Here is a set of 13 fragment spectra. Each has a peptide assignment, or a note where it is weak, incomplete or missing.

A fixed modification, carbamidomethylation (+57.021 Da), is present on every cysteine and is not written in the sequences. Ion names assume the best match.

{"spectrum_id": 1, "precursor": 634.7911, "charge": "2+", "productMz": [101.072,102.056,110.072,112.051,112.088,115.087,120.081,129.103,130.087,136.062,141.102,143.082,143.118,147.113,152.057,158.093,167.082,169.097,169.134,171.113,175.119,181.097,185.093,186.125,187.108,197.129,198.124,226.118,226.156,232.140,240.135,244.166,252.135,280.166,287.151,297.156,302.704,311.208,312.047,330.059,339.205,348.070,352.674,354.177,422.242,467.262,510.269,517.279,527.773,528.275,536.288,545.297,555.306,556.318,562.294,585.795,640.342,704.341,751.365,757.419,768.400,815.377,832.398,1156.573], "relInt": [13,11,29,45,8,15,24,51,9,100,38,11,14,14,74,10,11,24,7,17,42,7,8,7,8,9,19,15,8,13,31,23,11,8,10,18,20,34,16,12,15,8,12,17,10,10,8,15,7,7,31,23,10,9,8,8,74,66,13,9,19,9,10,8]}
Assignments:
- y1, 175.119
- y2, 232.140
- y6, 704.341
- y6 2+, 352.674
- y7, 832.398
- b2, 171.113
- y1-NH3, 158.093
- y6-CH4SO, 640.342
- y7-CH4SO, 768.400
- y7-NH3, 815.377
- b3-H3PO4, 240.135
- b4-H3PO4, 339.205
- b5-H3PO4, 467.262
- a2, 143.118
- p-H3PO4 2+, 585.795
- Q immonium, 101.072
- E immonium, 102.056
- R-NH3 immonium, 112.088
Top hit: LGS[Phospho]VQPEM[Oxidation]VGR
Estimated probability: 99%
Close rivals: none in contention
From protein: Uncharacterized protein (NCU05265, Q7S8C0); Position in protein: 885-895; Neutral mass: 1267.568 Da

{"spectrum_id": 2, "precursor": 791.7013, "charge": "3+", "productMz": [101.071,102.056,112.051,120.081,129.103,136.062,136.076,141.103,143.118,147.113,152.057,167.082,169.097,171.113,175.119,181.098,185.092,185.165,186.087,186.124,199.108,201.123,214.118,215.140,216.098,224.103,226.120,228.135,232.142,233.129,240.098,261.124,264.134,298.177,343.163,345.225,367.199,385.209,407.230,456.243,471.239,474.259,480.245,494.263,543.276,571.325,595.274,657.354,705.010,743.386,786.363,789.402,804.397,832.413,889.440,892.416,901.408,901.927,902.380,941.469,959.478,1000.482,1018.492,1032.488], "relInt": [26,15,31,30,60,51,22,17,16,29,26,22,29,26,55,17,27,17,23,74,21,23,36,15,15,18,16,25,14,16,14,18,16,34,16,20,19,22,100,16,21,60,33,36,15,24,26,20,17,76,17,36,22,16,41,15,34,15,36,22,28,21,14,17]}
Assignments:
- y1, 147.113
- y4, 474.259
- b6, 657.354
- b9, 959.478
- b9 2+, 480.245
- y1-H2O, 129.103
- y4-H2O, 456.243
- y5-H3PO4, 543.276
- b9-H2O, 941.469
- b9-H2O 2+, 471.239
- b21-H3PO4 2+, 1000.482
- Q immonium, 101.071
- E immonium, 102.056
Top hit: KADQTLSNTLGGAVDSSSS[Phospho]PTEK
Estimated probability: 55%
Close rivals: KADQTLSNTLGGAVDS[Phospho]SSSPTEK (confidence 20%); KADQTLSNTLGGAVDSS[Phospho]SSPTEK (confidence 5%)
From protein: Mechanosensitive ion channel protein (stk-55, Q1K8H2); Position in protein: 57-79; Neutral mass: 2372.082 Da

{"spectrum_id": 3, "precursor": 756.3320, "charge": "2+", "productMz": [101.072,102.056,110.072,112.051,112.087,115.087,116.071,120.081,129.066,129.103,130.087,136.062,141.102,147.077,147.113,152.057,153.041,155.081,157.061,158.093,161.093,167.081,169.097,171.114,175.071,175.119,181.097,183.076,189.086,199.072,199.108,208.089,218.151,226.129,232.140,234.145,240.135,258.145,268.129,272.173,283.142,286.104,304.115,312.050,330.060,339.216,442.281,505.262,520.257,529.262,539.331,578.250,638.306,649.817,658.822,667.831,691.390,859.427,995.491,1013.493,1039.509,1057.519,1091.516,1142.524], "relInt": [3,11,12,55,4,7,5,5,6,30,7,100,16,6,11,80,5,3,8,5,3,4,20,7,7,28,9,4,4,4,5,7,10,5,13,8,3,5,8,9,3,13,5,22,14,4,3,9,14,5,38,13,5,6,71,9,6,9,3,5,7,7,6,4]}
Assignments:
- y1, 147.113
- y2, 218.151
- y5, 505.262
- y11 2+, 578.250
- b2, 189.086
- y1-H2O, 129.103
- y1-NH3, 130.087
- y11-H3PO4, 1057.519
- y11-H3PO4 2+, 529.262
- b3-H2O, 268.129
- a2, 161.093
- a3, 258.145
- E immonium, 102.056
Top hit: TSPAPTS[Phospho]DAVSAEAK
Estimated probability: 70%
Close rivals: TSPAPT[Phospho]SDAVSAEAK (confidence 20%)
From protein: HTH La-type RNA-binding domain-containing protein (NCU02720, Q7SGC9); Position in protein: 175-189; Neutral mass: 1510.649 Da

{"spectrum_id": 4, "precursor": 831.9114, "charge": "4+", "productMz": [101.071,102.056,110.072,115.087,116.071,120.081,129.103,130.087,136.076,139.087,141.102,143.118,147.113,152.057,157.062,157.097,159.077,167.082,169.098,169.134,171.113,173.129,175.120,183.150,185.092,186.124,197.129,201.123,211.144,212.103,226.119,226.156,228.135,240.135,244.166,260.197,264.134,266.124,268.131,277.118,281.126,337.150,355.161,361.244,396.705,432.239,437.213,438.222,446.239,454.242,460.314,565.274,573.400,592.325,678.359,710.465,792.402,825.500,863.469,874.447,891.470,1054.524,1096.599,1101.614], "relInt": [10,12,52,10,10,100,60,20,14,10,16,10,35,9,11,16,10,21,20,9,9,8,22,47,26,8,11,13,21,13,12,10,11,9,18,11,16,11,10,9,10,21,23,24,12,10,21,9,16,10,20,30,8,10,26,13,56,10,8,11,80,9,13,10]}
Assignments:
- y1, 147.113
- y2, 260.197
- y3, 361.244
- y4, 460.314
- y5, 573.400
- y10, 1096.599
- b4, 437.213
- b5, 565.274
- b6, 678.359
- b7, 792.402
- b7 2+, 396.705
- b8, 891.470
- b8 2+, 446.239
- b10, 1101.614
- y1-H2O, 129.103
- y1-NH3, 130.087
- b8-NH3, 874.447
- a2, 159.077
- internal PS-CO, 157.097
- internal PS-H2O, 167.082
- internal VP-CO, 169.134
- internal VT-CO, 173.129
- internal PL-CO, 183.150
- internal PS, 185.092
- internal VP, 197.129
- internal VT, 201.123
- internal PL, 211.144
- internal PN, 212.103
- internal LN, 228.135
- internal HQ, 266.124
- internal FE, 277.118
- Q immonium, 101.071
- E immonium, 102.056
- H immonium, 110.072
- F immonium, 120.081
Top hit: DALHQLNVPLPSTS[Phospho]PNTSFEGDVDHIVTLK
Estimated probability: 45%
Close rivals: DALHQLNVPLPS[Phospho]TSPNTSFEGDVDHIVTLK (confidence 15%); DALHQLNVPLPSTSPNTS[Phospho]FEGDVDHIVTLK (confidence 15%); DALHQLNVPLPST[Phospho]SPNTSFEGDVDHIVTLK (confidence 10%)
From protein: non-specific serine/threonine protein kinase (un-1, V5IPR0); Position in protein: 509-538; Neutral mass: 3323.616 Da

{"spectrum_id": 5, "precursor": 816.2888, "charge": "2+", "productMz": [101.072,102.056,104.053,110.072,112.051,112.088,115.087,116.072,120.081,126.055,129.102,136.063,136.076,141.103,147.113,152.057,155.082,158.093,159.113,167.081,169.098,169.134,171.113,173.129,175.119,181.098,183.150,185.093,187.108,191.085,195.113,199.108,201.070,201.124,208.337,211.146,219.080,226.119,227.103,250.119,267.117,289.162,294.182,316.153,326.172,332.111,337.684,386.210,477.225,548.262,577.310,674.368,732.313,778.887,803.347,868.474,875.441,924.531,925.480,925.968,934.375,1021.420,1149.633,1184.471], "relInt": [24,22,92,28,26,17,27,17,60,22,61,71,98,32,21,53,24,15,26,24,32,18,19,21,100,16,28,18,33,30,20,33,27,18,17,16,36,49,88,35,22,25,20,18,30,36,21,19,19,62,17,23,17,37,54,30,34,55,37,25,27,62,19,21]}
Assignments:
- y1, 175.119
- y3, 289.162
- y5, 477.225
- y6, 548.262
- b2, 219.080
- y1-NH3, 158.093
- y8-H3PO4, 732.313
- y9-H3PO4, 803.347
- y11-H3PO4, 1021.420
- b2-H2O, 201.070
- b3-H2O, 332.111
- a2, 191.085
- M immonium, 104.053
- R-NH3 immonium, 112.088
- Y immonium, 136.076
Top hit: MSMYSMAS[Phospho]DAGMGGR
Estimated probability: 99%
Close rivals: none in contention
From protein: Chitin synthase A (NCU04350, Q7RX26); Position in protein: 5-19; Neutral mass: 1630.563 Da

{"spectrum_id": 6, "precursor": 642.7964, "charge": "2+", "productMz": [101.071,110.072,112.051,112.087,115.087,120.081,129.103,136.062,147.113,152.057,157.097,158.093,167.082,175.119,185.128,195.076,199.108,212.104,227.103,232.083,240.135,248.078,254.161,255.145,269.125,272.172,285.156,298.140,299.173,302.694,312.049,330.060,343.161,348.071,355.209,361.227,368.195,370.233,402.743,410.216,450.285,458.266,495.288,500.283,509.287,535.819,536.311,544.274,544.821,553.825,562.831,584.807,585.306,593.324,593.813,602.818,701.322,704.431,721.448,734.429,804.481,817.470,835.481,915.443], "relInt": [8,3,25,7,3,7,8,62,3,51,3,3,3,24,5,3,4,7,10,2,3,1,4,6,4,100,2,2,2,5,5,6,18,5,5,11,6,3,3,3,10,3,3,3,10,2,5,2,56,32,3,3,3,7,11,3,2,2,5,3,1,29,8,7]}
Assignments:
- y1, 175.119
- y2, 272.172
- y6 2+, 410.216
- b2, 157.097
- b3, 285.156
- y1-NH3, 158.093
- y2-H2O, 254.161
- y2-NH3, 255.145
- y3-H3PO4, 355.209
- y6-H3PO4, 721.448
- y6-H3PO4 2+, 361.227
- y9-H3PO4 2+, 544.274
- b4-H3PO4, 368.195
- b7-H3PO4, 734.429
- b8-H3PO4, 915.443
- a2, 129.103
- p-H3PO4 2+, 593.813
- Q immonium, 101.071
- R-NH3 immonium, 112.087
Top hit: VGQT[Phospho]PLRT[Phospho]PR
Estimated probability: 99%
Close rivals: none in contention
From protein: Pre-mRNA-splicing factor cef-1 (cef-1, Q7SAF6); Position in protein: 440-449; Neutral mass: 1283.578 Da

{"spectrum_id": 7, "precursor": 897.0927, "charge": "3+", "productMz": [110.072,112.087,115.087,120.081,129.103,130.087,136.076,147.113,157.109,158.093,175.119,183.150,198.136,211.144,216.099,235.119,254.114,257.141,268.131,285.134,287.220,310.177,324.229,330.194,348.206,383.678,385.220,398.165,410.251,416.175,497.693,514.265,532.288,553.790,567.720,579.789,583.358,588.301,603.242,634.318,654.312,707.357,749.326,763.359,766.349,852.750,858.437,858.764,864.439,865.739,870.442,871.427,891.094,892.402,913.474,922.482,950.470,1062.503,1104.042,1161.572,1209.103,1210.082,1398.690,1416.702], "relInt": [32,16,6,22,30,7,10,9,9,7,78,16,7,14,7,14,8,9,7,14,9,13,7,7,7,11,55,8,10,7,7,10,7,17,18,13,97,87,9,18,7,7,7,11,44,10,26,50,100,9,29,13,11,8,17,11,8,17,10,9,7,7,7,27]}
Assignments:
- y1, 175.119
- y6, 634.318
- y7, 763.359
- y8, 892.402
- y10, 1062.503
- y11, 1161.572
- y14, 1416.702
- b3, 385.220
- b4, 514.265
- b6, 766.349
- b6 2+, 383.678
- b8, 950.470
- b9 2+, 553.790
- y1-H2O, 157.109
- y1-NH3, 158.093
- y14-H2O, 1398.690
- y18-H3PO4 2+, 913.474
- y21-H3PO4 2+, 1104.042
- b6-NH3, 749.326
- b10-H3PO4 2+, 588.301
- a8, 922.482
- p-H3PO4 3+, 864.439
- p-H2O 3+, 891.094
- H immonium, 110.072
- R-NH3 immonium, 112.087
Top hit: RIDEHDIARS[Phospho]PGTVGLEETGSVDR
Estimated probability: 99%
Close rivals: none in contention
From protein: Trehalose-phosphatase (NCU05041, Q7RX47); Position in protein: 70-93; Neutral mass: 2688.256 Da

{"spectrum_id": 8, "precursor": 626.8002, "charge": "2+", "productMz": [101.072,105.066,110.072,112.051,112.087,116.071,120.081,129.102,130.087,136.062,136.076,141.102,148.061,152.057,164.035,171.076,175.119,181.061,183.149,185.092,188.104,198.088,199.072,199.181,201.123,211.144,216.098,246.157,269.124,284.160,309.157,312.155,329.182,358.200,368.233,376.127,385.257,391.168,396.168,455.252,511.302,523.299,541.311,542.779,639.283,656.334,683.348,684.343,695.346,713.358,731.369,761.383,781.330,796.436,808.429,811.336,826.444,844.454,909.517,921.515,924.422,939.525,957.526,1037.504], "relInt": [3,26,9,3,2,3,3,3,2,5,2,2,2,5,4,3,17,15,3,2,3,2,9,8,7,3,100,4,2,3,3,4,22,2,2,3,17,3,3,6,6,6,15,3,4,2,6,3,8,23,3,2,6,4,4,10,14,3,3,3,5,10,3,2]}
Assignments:
- y1, 175.119
- y3, 385.257
- y5, 639.283
- y7, 811.336
- y8, 924.422
- y9, 1037.504
- b2, 216.098
- b3, 329.182
- y3-NH3, 368.233
- y5-H3PO4, 541.311
- y6-H3PO4, 656.334
- y7-H3PO4, 713.358
- y8-H3PO4, 826.444
- y9-H3PO4, 939.525
- b2-H2O, 198.088
- b2-NH3, 199.072
- b3-NH3, 312.155
- a2, 188.104
- internal PI-CO, 183.149
- internal PI, 211.144
- Q immonium, 101.072
- R-NH3 immonium, 112.087
Top hit: SQLIGDSS[Phospho]PIR
Estimated probability: 75%
Close rivals: SQLIGDS[Phospho]SPIR (confidence 25%)
From protein: DNA replication licensing factor MCM4 (NCU02539, Q7SHS5); Position in protein: 104-114; Neutral mass: 1251.586 Da

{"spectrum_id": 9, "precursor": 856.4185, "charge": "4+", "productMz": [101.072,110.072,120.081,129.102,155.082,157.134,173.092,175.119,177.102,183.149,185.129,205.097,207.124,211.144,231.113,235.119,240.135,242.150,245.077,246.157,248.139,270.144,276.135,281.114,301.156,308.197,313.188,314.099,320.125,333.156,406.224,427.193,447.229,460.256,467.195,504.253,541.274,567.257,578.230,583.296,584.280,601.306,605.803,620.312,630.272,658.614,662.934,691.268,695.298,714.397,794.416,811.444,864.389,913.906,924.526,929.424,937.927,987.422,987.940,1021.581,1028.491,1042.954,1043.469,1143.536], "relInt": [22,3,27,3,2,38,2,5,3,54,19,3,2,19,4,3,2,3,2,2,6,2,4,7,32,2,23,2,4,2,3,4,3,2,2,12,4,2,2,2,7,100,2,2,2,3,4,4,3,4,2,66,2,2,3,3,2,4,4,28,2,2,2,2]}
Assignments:
- y1, 175.119
- y2, 246.157
- y4, 447.229
- y5, 504.253
- y6, 601.306
- y6 2+, 301.156
- y7, 714.397
- y8, 811.444
- y8 2+, 406.224
- y9, 924.526
- y10, 1021.581
- b2, 185.129
- b3, 313.188
- b4, 460.256
- y6-H2O, 583.296
- y6-NH3, 584.280
- y8-NH3, 794.416
- a2, 157.134
- internal PG, 155.082
- internal FG-CO, 177.102
- internal PI-CO, 183.149
- internal FG, 205.097
- internal PH-CO, 207.124
- internal PI, 211.144
- internal PH, 235.119
- internal IQ, 242.150
- internal DE, 245.077
- internal QF-CO, 248.139
- internal QF, 276.135
- internal PIP, 308.197
- internal GFD, 320.125
- internal QFG, 333.156
- internal THST, 427.193
- internal FGFD, 467.195
- Q immonium, 101.072
- H immonium, 110.072
- F immonium, 120.081
Top hit: AIQFGFDES[Phospho]PAITHSTPHAAGSVPIPIPGSNAR
Estimated probability: 30%
Close rivals: AIQFGFDESPAITHSTPHAAGS[Phospho]VPIPIPGSNAR (confidence 30%); AIQFGFDESPAITHST[Phospho]PHAAGSVPIPIPGSNAR (confidence 15%); AIQFGFDESPAITHS[Phospho]TPHAAGSVPIPIPGSNAR (confidence 5%)
From protein: MIF4G domain-containing protein (NCU07868, U9WGE0); Position in protein: 116-148; Neutral mass: 3421.645 Da

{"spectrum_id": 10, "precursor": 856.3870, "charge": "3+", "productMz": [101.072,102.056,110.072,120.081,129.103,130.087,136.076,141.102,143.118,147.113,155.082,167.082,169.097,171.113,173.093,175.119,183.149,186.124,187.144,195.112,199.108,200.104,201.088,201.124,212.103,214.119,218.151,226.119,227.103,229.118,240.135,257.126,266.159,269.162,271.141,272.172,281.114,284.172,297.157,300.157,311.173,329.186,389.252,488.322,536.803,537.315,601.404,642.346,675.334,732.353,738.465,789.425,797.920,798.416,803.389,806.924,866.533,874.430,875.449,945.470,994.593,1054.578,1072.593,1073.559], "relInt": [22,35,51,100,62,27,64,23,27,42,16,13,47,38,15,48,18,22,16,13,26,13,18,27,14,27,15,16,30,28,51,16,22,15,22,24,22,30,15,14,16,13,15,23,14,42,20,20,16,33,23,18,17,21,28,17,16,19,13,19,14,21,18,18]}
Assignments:
- y1, 175.119
- y3, 389.252
- y4, 488.322
- y5, 601.404
- y6, 738.465
- y7, 866.533
- y8, 994.593
- b2, 201.088
- y3-H2O 2+, 186.124
- a1, 102.056
- a2, 173.093
- Q immonium, 101.072
- H immonium, 110.072
Top hit: EAT[Phospho]REET[Phospho]EEPLQQQHIVTLR
Estimated probability: 90%
Close rivals: none in contention
From protein: SWI-SNF complex subunit (snf5, Q7RXT7); Position in protein: 539-558; Neutral mass: 2566.139 Da

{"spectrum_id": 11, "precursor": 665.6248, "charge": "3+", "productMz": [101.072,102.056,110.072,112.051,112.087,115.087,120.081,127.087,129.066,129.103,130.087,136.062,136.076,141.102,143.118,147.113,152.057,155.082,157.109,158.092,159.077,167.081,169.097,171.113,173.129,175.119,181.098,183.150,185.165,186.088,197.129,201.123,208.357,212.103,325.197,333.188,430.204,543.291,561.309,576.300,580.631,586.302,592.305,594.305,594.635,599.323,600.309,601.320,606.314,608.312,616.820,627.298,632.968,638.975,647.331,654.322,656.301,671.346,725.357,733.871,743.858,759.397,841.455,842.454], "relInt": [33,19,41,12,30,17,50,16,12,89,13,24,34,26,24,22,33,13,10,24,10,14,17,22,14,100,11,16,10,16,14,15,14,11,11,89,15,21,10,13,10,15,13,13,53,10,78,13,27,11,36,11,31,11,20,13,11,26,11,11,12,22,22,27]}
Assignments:
- y1, 175.119
- y3, 333.188
- y5, 561.309
- y7, 759.397
- b2 2+, 157.109
- y1-NH3, 158.092
- y4-H2O, 430.204
- y5-H2O, 543.291
- b12-H3PO4 2+, 725.357
- p-H3PO4 3+, 632.968
- R-NH3 immonium, 112.087
Top hit: RRS[Phospho]SSCS[Phospho]VRPTLDTGR
Estimated probability: 20%
Close rivals: RRS[Phospho]S[Phospho]SCSVRPTLDTGR (confidence 15%); RRSS[Phospho]SCS[Phospho]VRPTLDTGR (confidence 15%); RRS[Phospho]SS[Phospho]CSVRPTLDTGR (confidence 15%)
Neutral mass: 1993.853 Da

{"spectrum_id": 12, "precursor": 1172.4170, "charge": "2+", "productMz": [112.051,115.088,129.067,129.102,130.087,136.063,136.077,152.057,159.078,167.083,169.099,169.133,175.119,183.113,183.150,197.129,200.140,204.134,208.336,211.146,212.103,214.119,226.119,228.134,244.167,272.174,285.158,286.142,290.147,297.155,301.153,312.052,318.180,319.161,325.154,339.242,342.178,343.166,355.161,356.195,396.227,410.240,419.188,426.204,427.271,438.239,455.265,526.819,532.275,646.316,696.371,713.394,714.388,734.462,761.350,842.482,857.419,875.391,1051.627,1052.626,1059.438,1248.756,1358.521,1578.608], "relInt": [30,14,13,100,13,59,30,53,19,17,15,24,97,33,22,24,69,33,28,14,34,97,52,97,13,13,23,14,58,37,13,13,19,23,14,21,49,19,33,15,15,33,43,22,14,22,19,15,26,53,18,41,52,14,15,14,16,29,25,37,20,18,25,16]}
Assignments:
- y1, 175.119
- y2, 290.147
- y3, 419.188
- y4, 532.275
- y5, 646.316
- y6, 761.350
- y7, 875.391
- b2, 129.067
- b3, 228.134
- b4, 342.178
- b5, 455.265
- y9-H3PO4, 1059.438
- b4-NH3, 325.154
- b5-NH3, 438.239
- a3, 200.140
- a5, 427.271
- internal AVN, 285.158
- internal IDG, 286.142
- Y immonium, 136.077
Top hit: GAVNIDGYDS[Phospho]DS[Phospho]DNDNLEDR
Estimated probability: 75%
Close rivals: GAVNIDGY[Phospho]DSDS[Phospho]DNDNLEDR (confidence 25%)
From protein: GYF domain-containing protein (NCU06855, Q1K8K0); Position in protein: 84-103; Neutral mass: 2342.819 Da

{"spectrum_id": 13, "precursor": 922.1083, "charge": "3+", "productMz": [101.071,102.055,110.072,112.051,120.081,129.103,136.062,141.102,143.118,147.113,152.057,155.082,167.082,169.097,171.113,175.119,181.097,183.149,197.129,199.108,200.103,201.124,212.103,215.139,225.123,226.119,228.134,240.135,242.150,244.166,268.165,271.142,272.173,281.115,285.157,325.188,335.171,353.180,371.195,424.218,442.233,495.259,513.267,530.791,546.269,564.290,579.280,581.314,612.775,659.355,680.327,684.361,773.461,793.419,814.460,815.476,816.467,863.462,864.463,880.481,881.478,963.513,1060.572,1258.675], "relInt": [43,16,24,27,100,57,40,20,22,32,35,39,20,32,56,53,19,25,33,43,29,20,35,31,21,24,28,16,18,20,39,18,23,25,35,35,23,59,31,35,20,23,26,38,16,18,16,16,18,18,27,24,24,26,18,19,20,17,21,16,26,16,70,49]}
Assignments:
- y1, 147.113
- y5, 579.280
- y6, 680.327
- y7, 793.419
- y9, 963.513
- y10, 1060.572
- y10 2+, 530.791
- y11 2+, 581.314
- y12, 1258.675
- b2, 228.134
- b3, 285.157
- y1-H2O, 129.103
- b5-NH3, 495.259
Top hit: LNGINS[Phospho]PPAS[Phospho]PNLAPTPGLLTSDMVK
Estimated probability: 90%
Close rivals: none in contention
From protein: Fungal specific transcription factor (col-26, Q1K639); Position in protein: 74-99; Neutral mass: 2763.303 Da

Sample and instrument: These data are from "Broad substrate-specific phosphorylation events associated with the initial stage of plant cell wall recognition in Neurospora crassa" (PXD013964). Sample organism: Neurospora crassa. The digestion used trypsin. The peptides were measured on Q Exactive.